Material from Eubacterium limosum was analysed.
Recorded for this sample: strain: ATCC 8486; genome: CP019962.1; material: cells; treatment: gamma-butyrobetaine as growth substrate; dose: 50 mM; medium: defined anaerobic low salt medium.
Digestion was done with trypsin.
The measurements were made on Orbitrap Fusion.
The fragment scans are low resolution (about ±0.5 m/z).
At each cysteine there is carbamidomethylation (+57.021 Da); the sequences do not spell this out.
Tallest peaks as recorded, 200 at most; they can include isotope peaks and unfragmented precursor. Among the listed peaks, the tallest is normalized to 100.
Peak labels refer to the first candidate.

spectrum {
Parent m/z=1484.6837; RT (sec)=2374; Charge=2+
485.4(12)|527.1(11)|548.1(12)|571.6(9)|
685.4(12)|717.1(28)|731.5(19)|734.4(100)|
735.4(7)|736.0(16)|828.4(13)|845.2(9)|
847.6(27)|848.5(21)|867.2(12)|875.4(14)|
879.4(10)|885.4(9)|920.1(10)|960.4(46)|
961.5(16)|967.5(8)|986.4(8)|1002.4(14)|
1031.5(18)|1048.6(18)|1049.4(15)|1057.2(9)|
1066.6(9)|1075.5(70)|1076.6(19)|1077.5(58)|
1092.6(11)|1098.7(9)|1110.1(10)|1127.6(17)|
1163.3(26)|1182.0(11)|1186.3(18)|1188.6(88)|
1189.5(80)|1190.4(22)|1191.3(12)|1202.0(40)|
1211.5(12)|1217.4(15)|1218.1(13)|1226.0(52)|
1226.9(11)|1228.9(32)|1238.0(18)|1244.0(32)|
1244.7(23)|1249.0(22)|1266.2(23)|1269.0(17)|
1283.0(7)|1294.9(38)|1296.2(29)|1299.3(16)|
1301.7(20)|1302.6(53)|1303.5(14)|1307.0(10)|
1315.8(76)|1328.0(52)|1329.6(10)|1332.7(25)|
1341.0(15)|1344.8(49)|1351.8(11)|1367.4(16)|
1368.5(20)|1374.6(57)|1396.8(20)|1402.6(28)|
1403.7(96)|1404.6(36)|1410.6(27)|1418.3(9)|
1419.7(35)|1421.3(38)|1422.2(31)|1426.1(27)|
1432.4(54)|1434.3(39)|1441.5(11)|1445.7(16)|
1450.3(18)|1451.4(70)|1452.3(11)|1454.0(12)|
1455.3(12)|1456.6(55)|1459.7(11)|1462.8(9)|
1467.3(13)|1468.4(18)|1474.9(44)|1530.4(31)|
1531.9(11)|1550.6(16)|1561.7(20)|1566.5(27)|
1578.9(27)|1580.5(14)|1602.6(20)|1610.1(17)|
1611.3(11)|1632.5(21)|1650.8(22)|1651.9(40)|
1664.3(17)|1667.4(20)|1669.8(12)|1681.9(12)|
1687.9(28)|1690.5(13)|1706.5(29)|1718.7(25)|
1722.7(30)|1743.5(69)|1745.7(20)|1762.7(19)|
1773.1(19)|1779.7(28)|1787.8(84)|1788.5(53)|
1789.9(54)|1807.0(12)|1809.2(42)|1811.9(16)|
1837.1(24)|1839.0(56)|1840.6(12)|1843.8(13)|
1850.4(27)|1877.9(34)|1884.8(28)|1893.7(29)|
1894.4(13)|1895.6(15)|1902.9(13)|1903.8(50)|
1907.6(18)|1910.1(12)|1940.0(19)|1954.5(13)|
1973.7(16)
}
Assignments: [(548.1, "y4"), (734.4, "y6"), (960.4, "y8"), (1075.5, "y9"), (1188.6, "y10"), (1301.7, "y11"), (1402.6, "y12"), (1787.8, "y16"), (1902.9, "y17"), (1226.0, "y22^2+"), (1066.6, "b10"), (1884.8, "y17-18"), (967.5, "a9"), (735.4, "y6 13C"), (961.5, "y8 13C"), (1076.6, "y9 13C"), (1189.5, "y10 13C")]
Putative IDs: {"SLSTEFESNADGQEATLLDLIGEEDER": "90%"}
Molecular formula: C123H194N32O53
Species: Eubacterium limosum